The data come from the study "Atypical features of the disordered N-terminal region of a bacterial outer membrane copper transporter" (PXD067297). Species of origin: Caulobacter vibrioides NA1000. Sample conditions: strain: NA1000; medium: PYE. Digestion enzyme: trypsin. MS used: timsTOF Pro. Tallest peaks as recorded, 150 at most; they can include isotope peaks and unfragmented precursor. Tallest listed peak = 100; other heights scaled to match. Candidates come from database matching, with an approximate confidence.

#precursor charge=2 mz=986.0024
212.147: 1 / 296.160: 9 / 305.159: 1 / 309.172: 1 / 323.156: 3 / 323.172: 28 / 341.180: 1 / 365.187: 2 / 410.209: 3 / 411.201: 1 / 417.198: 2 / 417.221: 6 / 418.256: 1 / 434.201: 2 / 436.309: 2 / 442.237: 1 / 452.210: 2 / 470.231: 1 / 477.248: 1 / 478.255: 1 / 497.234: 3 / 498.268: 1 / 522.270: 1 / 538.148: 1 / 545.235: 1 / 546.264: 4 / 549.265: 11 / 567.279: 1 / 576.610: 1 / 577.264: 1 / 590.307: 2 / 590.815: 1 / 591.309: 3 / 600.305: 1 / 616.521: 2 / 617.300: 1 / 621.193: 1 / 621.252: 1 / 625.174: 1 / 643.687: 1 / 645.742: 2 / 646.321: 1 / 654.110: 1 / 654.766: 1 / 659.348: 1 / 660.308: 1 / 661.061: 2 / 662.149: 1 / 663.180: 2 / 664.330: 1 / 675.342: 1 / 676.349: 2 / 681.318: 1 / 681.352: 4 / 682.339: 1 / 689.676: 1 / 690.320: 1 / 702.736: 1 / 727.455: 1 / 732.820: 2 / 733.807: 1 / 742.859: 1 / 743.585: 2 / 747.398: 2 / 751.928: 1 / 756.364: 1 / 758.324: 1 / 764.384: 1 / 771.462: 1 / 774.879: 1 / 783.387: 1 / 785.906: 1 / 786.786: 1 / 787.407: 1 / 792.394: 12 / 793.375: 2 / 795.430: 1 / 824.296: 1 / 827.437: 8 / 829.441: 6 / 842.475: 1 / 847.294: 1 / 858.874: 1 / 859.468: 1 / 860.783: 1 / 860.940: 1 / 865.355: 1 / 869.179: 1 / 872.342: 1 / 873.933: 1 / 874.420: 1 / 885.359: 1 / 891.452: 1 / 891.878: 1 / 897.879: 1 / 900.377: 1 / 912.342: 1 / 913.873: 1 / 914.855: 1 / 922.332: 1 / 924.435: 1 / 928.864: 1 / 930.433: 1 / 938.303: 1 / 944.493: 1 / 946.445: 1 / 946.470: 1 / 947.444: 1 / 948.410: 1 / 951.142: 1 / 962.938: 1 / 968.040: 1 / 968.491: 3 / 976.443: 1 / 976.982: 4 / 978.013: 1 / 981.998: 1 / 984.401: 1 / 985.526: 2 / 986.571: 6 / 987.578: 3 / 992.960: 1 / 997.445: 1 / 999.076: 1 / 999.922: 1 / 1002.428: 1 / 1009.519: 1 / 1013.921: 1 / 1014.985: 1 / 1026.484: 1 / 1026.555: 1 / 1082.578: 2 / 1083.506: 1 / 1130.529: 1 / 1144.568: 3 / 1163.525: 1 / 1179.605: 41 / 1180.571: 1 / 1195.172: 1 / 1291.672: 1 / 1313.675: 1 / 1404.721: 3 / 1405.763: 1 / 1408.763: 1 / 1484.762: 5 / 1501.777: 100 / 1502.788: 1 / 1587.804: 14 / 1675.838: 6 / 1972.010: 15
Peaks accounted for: y4 (417.22) | y5 (546.26) | y6 (659.35) | y8 (827.44) | y12 (1179.61) | y12++ (590.31) | y14 (1404.72) | y15 (1501.78) | y17 (1675.84) | y18++ (873.93) | b3 (296.16) | b5 (470.23) | b6 (567.28) | b7 (664.33) | b8 (792.39) | b10 (946.47) | b12 (1144.57) | y15-NH3 (1484.76) | y16-H2O++ (785.91) | b4-H2O (365.19) | b5-H2O (452.21) | b6-H2O (549.27) | b7-H2O (646.32) | b11-NH3 (1026.48) | precursor-H2O++ (976.98) | internal PPQ (323.17) | internal PPQPG (477.25) | y15 isotope (1502.79)
Likeliest peptide: [-17.0265]-QLASSPPQPGPTPALEQGGR (very high, 99%)
PTMs: cyclisation to pyroglutamate on the N-terminus
Elemental formula: C85H135N25O29
Error: +2.3 ppm
Measured neutral mass: 1969.990 Da
Order not fixed by the main ion series: Q1-L2, P9-G10, P11-T12, P13-A14, Q17-R20